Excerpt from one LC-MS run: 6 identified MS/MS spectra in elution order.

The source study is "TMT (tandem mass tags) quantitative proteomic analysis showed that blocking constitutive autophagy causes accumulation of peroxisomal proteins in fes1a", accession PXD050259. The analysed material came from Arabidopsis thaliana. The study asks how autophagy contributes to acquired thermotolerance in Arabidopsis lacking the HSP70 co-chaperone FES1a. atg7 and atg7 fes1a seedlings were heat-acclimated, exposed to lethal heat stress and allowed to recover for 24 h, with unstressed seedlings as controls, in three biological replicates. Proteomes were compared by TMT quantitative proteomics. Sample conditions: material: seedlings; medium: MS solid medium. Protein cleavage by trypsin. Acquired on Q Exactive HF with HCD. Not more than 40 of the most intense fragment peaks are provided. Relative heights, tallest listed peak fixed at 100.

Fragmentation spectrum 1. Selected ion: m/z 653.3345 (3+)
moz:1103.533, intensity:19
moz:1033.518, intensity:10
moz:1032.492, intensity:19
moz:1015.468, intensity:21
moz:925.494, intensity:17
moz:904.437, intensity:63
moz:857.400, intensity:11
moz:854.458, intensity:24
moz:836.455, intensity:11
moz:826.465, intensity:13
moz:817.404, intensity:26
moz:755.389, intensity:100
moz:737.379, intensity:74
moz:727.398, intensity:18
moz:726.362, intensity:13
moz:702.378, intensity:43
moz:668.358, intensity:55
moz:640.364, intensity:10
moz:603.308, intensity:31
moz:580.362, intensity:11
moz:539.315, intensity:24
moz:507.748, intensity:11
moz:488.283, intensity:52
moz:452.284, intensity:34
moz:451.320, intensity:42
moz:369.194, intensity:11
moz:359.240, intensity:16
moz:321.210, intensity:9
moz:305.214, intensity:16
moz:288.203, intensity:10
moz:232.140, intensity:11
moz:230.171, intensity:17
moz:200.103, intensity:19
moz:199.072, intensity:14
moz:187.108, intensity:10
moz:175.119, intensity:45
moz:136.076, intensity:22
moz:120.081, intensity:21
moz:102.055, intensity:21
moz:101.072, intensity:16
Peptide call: [TMTpro]-FSESVAQSDVDEALR with an M+1 precursor (99%)
Modified residues: a TMTpro tag on the N-terminus | Chemical formula: C77[13C]7H134N20[15N]2O31 | Share of listed intensity explained: 83% | Bonds covered: 14 of 14 | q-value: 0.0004 | Source protein: DNA replication licensing factor MCM7 (MCM7, P43299)
Peak annotations:
moz:1103.533, intensity:19, ann:y10
moz:1033.518, intensity:10, ann:n/a
moz:1032.492, intensity:19, ann:y9
moz:1015.468, intensity:21, ann:y9-NH3
moz:925.494, intensity:17, ann:b6
moz:904.437, intensity:63, ann:y8
moz:857.400, intensity:11, ann:n/a
moz:854.458, intensity:24, ann:b5
moz:836.455, intensity:11, ann:b5-H2O
moz:826.465, intensity:13, ann:a5
moz:817.404, intensity:26, ann:y7
moz:755.389, intensity:100, ann:b4
moz:737.379, intensity:74, ann:b4-H2O
moz:727.398, intensity:18, ann:a4
moz:726.362, intensity:13, ann:n/a
moz:702.378, intensity:43, ann:y6
moz:668.358, intensity:55, ann:b3
moz:640.364, intensity:10, ann:a3
moz:603.308, intensity:31, ann:y5
moz:580.362, intensity:11, ann:n/a
moz:539.315, intensity:24, ann:b2
moz:507.748, intensity:11, ann:y9-H2O++
moz:488.283, intensity:52, ann:y4
moz:452.284, intensity:34, ann:b1
moz:451.320, intensity:42, ann:n/a
moz:369.194, intensity:11, ann:n/a
moz:359.240, intensity:16, ann:y3
moz:321.210, intensity:9, ann:n/a
moz:305.214, intensity:16, ann:whole tag
moz:288.203, intensity:10, ann:y2
moz:232.140, intensity:11, ann:n/a
moz:230.171, intensity:17, ann:n/a
moz:200.103, intensity:19, ann:int. AQ
moz:199.072, intensity:14, ann:n/a
moz:187.108, intensity:10, ann:int. SV
moz:175.119, intensity:45, ann:y1
moz:136.076, intensity:22, ann:n/a
moz:120.081, intensity:21, ann:Imm-F
moz:102.055, intensity:21, ann:Imm-E
moz:101.072, intensity:16, ann:Imm-Q

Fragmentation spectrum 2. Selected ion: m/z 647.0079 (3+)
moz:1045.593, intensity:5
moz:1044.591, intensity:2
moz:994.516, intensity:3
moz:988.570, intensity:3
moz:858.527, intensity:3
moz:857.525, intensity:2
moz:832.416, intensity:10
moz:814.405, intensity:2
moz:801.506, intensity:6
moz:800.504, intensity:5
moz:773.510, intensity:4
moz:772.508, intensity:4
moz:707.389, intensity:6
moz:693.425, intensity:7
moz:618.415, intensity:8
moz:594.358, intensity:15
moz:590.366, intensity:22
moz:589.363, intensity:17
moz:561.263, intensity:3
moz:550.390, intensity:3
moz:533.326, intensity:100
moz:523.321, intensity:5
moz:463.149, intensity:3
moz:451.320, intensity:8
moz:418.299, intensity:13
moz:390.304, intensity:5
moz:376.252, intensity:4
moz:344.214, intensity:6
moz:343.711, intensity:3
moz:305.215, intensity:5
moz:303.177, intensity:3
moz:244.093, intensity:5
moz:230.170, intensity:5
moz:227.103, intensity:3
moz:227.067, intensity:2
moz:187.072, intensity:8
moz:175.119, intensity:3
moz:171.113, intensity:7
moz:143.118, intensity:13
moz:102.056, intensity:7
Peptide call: [TMTpro]-AFAVEN[Deamidated]GIGTIEEQR (90%)
Modified residues: a TMTpro tag on the N-terminus and deamidation on N6 | Chemical formula: C78[13C]7H136N20[15N]2O29 | Share of listed intensity explained: 20% | Bonds covered: 9 of 14
Peak annotations:
moz:1045.593, intensity:5, ann:n/a
moz:1044.591, intensity:2, ann:n/a
moz:994.516, intensity:3, ann:b7
moz:988.570, intensity:3, ann:n/a
moz:858.527, intensity:3, ann:n/a
moz:857.525, intensity:2, ann:n/a
moz:832.416, intensity:10, ann:y7
moz:814.405, intensity:2, ann:y7-H2O
moz:801.506, intensity:6, ann:n/a
moz:800.504, intensity:5, ann:n/a
moz:773.510, intensity:4, ann:n/a
moz:772.508, intensity:4, ann:n/a
moz:707.389, intensity:6, ann:n/a
moz:693.425, intensity:7, ann:b4
moz:618.415, intensity:8, ann:n/a
moz:594.358, intensity:15, ann:b3
moz:590.366, intensity:22, ann:n/a
moz:589.363, intensity:17, ann:n/a
moz:561.263, intensity:3, ann:y4
moz:550.390, intensity:3, ann:n/a
moz:533.326, intensity:100, ann:n/a
moz:523.321, intensity:5, ann:b2
moz:463.149, intensity:3, ann:n/a
moz:451.320, intensity:8, ann:n/a
moz:418.299, intensity:13, ann:n/a
moz:390.304, intensity:5, ann:n/a
moz:376.252, intensity:4, ann:b1
moz:344.214, intensity:6, ann:n/a
moz:343.711, intensity:3, ann:n/a
moz:305.215, intensity:5, ann:whole tag
moz:303.177, intensity:3, ann:y2
moz:244.093, intensity:5, ann:n/a
moz:230.170, intensity:5, ann:n/a
moz:227.103, intensity:3, ann:n/a
moz:227.067, intensity:2, ann:n/a
moz:187.072, intensity:8, ann:n/a
moz:175.119, intensity:3, ann:y1
moz:171.113, intensity:7, ann:n/a
moz:143.118, intensity:13, ann:n/a
moz:102.056, intensity:7, ann:Imm-E

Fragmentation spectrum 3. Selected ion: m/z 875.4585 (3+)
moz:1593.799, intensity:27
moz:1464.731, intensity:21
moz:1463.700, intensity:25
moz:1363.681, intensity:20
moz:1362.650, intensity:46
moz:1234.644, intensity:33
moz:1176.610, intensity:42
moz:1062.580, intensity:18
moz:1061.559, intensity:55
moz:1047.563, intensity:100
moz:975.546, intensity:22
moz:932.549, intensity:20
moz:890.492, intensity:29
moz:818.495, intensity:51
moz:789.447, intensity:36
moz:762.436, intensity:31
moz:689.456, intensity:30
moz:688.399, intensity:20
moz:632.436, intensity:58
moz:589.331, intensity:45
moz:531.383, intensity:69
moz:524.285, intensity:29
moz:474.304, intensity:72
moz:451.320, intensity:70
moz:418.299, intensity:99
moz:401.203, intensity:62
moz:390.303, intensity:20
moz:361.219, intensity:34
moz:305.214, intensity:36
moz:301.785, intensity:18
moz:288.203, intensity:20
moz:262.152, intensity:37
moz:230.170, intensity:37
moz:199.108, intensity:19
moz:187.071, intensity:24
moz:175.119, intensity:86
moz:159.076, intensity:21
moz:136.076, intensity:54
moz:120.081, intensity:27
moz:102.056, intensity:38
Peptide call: [TMTpro]-LLTGENDLTGEDGNTTVDIVSR with an M+1 precursor (90%)
Modified residues: a TMTpro tag on the N-terminus | Chemical formula: C103[13C]7H184N28[15N]2O43 | Share of listed intensity explained: 68% | Bonds covered: 17 of 21 | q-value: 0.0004
Peak annotations:
moz:1593.799, intensity:27, ann:n/a
moz:1464.731, intensity:21, ann:n/a
moz:1463.700, intensity:25, ann:y14
moz:1363.681, intensity:20, ann:n/a
moz:1362.650, intensity:46, ann:y13
moz:1234.644, intensity:33, ann:n/a
moz:1176.610, intensity:42, ann:n/a
moz:1062.580, intensity:18, ann:n/a
moz:1061.559, intensity:55, ann:y10
moz:1047.563, intensity:100, ann:b7
moz:975.546, intensity:22, ann:n/a
moz:932.549, intensity:20, ann:n/a
moz:890.492, intensity:29, ann:y8
moz:818.495, intensity:51, ann:b5
moz:789.447, intensity:36, ann:y7
moz:762.436, intensity:31, ann:n/a
moz:689.456, intensity:30, ann:b4
moz:688.399, intensity:20, ann:y6
moz:632.436, intensity:58, ann:b3
moz:589.331, intensity:45, ann:y5
moz:531.383, intensity:69, ann:b2
moz:524.285, intensity:29, ann:n/a
moz:474.304, intensity:72, ann:y4
moz:451.320, intensity:70, ann:n/a
moz:418.299, intensity:99, ann:b1
moz:401.203, intensity:62, ann:int. LTGE
moz:390.303, intensity:20, ann:a1
moz:361.219, intensity:34, ann:y3
moz:305.214, intensity:36, ann:whole tag
moz:301.785, intensity:18, ann:n/a
moz:288.203, intensity:20, ann:n/a
moz:262.152, intensity:37, ann:y2
moz:230.170, intensity:37, ann:n/a
moz:199.108, intensity:19, ann:n/a
moz:187.071, intensity:24, ann:int. GE
moz:175.119, intensity:86, ann:y1
moz:159.076, intensity:21, ann:int. TG
moz:136.076, intensity:54, ann:n/a
moz:120.081, intensity:27, ann:n/a
moz:102.056, intensity:38, ann:Imm-E

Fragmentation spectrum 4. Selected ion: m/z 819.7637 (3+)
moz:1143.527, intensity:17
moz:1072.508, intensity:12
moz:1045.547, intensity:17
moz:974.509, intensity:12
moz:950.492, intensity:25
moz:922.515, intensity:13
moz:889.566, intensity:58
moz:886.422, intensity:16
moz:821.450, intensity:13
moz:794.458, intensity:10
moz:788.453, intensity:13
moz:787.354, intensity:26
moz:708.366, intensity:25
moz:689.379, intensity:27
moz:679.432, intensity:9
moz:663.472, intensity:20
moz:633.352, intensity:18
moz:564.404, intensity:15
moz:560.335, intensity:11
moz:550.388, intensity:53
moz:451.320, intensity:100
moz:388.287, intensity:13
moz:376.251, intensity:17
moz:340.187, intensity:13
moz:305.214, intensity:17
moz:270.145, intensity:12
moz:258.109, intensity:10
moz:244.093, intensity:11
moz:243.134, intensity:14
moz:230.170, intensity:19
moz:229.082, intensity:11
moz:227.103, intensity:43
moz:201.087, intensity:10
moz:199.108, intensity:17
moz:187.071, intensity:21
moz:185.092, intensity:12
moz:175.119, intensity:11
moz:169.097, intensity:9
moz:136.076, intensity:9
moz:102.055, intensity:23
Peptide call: [TMTpro]-GMSQLELEDQVQDDLK[TMTpro] with an M+1 precursor (85%); [TMTpro]-GMSQLELEDQ[Deamidated]VQDDLK[TMTpro] (15%)
Modified residues: a TMTpro tag on the N-terminus and a TMTpro tag on K16 | Chemical formula: C92[13C]14H176N22[15N]4O37S | Share of listed intensity explained: 31% | Bonds covered: 8 of 15 | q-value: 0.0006
Peak annotations (first sequence):
moz:1143.527, intensity:17, ann:n/a
moz:1072.508, intensity:12, ann:n/a
moz:1045.547, intensity:17, ann:n/a
moz:974.509, intensity:12, ann:n/a
moz:950.492, intensity:25, ann:b6
moz:922.515, intensity:13, ann:y5
moz:889.566, intensity:58, ann:n/a
moz:886.422, intensity:16, ann:n/a
moz:821.450, intensity:13, ann:b5
moz:794.458, intensity:10, ann:y4
moz:788.453, intensity:13, ann:n/a
moz:787.354, intensity:26, ann:n/a
moz:708.366, intensity:25, ann:b4
moz:689.379, intensity:27, ann:n/a
moz:679.432, intensity:9, ann:y3
moz:663.472, intensity:20, ann:n/a
moz:633.352, intensity:18, ann:n/a
moz:564.404, intensity:15, ann:y2
moz:560.335, intensity:11, ann:n/a
moz:550.388, intensity:53, ann:n/a
moz:451.320, intensity:100, ann:y1
moz:388.287, intensity:13, ann:n/a
moz:376.251, intensity:17, ann:n/a
moz:340.187, intensity:13, ann:n/a
moz:305.214, intensity:17, ann:whole tag
moz:270.145, intensity:12, ann:n/a
moz:258.109, intensity:10, ann:n/a
moz:244.093, intensity:11, ann:n/a
moz:243.134, intensity:14, ann:n/a
moz:230.170, intensity:19, ann:n/a
moz:229.082, intensity:11, ann:n/a
moz:227.103, intensity:43, ann:n/a
moz:201.087, intensity:10, ann:n/a
moz:199.108, intensity:17, ann:n/a
moz:187.071, intensity:21, ann:n/a
moz:185.092, intensity:12, ann:n/a
moz:175.119, intensity:11, ann:n/a
moz:169.097, intensity:9, ann:n/a
moz:136.076, intensity:9, ann:n/a
moz:102.055, intensity:23, ann:Imm-E

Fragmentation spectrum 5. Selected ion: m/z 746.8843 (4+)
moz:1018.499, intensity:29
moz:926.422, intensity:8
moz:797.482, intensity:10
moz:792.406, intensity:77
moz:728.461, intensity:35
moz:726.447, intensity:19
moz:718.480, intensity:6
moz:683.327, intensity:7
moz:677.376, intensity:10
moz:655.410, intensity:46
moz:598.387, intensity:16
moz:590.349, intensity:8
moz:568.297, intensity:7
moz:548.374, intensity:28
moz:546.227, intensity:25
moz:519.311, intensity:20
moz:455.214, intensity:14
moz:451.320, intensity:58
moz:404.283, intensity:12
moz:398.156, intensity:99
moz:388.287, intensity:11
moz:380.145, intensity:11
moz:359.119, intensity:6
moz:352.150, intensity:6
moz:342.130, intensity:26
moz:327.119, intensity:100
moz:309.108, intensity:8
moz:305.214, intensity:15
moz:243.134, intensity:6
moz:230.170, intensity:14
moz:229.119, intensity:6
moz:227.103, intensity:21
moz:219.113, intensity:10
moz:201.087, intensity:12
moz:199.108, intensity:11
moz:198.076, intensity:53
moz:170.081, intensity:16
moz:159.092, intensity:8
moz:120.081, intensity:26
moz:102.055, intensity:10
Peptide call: [TMTpro]-VDASDPEPEDLIDDQLEAAGFK[TMTpro] with an M+2 precursor (98%)
Modified residues: a TMTpro tag on the N-terminus and a TMTpro tag on K22 | Chemical formula: C118[13C]14H206N26[15N]4O47 | Share of listed intensity explained: 46% | Bonds covered: 11 of 21 | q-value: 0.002 | Source protein: Histone deacetylase HDT3 (HDT3, Q9LZR5)
Peak annotations:
moz:1018.499, intensity:29, ann:b7
moz:926.422, intensity:8, ann:n/a
moz:797.482, intensity:10, ann:y5
moz:792.406, intensity:77, ann:b5
moz:728.461, intensity:35, ann:n/a
moz:726.447, intensity:19, ann:y4
moz:718.480, intensity:6, ann:n/a
moz:683.327, intensity:7, ann:int. PEDLID
moz:677.376, intensity:10, ann:b4
moz:655.410, intensity:46, ann:y3
moz:598.387, intensity:16, ann:y2
moz:590.349, intensity:8, ann:b3
moz:568.297, intensity:7, ann:int. PEDLI
moz:548.374, intensity:28, ann:n/a
moz:546.227, intensity:25, ann:n/a
moz:519.311, intensity:20, ann:b2
moz:455.214, intensity:14, ann:int. PEDL
moz:451.320, intensity:58, ann:y1
moz:404.283, intensity:12, ann:b1
moz:398.156, intensity:99, ann:n/a
moz:388.287, intensity:11, ann:n/a
moz:380.145, intensity:11, ann:n/a
moz:359.119, intensity:6, ann:int. DDQ
moz:352.150, intensity:6, ann:n/a
moz:342.130, intensity:26, ann:int. DPE
moz:327.119, intensity:100, ann:n/a
moz:309.108, intensity:8, ann:n/a
moz:305.214, intensity:15, ann:whole tag
moz:243.134, intensity:6, ann:n/a
moz:230.170, intensity:14, ann:n/a
moz:229.119, intensity:6, ann:n/a
moz:227.103, intensity:21, ann:n/a
moz:219.113, intensity:10, ann:n/a
moz:201.087, intensity:12, ann:n/a
moz:199.108, intensity:11, ann:n/a
moz:198.076, intensity:53, ann:n/a
moz:170.081, intensity:16, ann:n/a
moz:159.092, intensity:8, ann:n/a
moz:120.081, intensity:26, ann:Imm-F
moz:102.055, intensity:10, ann:Imm-E

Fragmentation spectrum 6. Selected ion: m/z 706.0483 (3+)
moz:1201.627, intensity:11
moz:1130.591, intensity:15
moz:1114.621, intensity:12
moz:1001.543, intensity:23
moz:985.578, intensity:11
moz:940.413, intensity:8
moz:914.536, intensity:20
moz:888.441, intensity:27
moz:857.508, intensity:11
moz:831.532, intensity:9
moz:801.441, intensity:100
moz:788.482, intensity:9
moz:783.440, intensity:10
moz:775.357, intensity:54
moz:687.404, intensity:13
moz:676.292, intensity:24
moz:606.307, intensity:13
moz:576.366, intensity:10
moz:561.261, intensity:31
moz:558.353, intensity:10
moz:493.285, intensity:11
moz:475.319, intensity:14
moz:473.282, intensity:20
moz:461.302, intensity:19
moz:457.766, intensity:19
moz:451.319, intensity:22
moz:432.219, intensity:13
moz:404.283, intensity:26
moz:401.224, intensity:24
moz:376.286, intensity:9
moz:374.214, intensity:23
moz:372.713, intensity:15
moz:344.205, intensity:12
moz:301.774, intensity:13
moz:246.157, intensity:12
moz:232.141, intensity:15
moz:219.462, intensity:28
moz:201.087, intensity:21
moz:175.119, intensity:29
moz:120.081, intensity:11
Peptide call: [TMTpro]-VGPEGGLAELIVDEAEGR with an M+1 precursor (99%)
Modified residues: a TMTpro tag on the N-terminus | Chemical formula: C85[13C]7H152N22[15N]2O32 | Share of listed intensity explained: 63% | Bonds covered: 15 of 17 | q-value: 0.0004
Peak annotations:
moz:1201.627, intensity:11, ann:y11
moz:1130.591, intensity:15, ann:y10
moz:1114.621, intensity:12, ann:b9
moz:1001.543, intensity:23, ann:y9
moz:985.578, intensity:11, ann:b8
moz:940.413, intensity:8, ann:n/a
moz:914.536, intensity:20, ann:b7
moz:888.441, intensity:27, ann:y8
moz:857.508, intensity:11, ann:n/a
moz:831.532, intensity:9, ann:n/a
moz:801.441, intensity:100, ann:b6
moz:788.482, intensity:9, ann:n/a
moz:783.440, intensity:10, ann:b6-H2O
moz:775.357, intensity:54, ann:y7
moz:687.404, intensity:13, ann:b4
moz:676.292, intensity:24, ann:y6
moz:606.307, intensity:13, ann:n/a
moz:576.366, intensity:10, ann:n/a
moz:561.261, intensity:31, ann:y5
moz:558.353, intensity:10, ann:b3
moz:493.285, intensity:11, ann:n/a
moz:475.319, intensity:14, ann:n/a
moz:473.282, intensity:20, ann:n/a
moz:461.302, intensity:19, ann:b2
moz:457.766, intensity:19, ann:n/a
moz:451.319, intensity:22, ann:n/a
moz:432.219, intensity:13, ann:y4
moz:404.283, intensity:26, ann:b1
moz:401.224, intensity:24, ann:n/a
moz:376.286, intensity:9, ann:a1
moz:374.214, intensity:23, ann:n/a
moz:372.713, intensity:15, ann:n/a
moz:344.205, intensity:12, ann:n/a
moz:301.774, intensity:13, ann:n/a
moz:246.157, intensity:12, ann:n/a
moz:232.141, intensity:15, ann:y2
moz:219.462, intensity:28, ann:n/a
moz:201.087, intensity:21, ann:int. AE
moz:175.119, intensity:29, ann:y1
moz:120.081, intensity:11, ann:n/a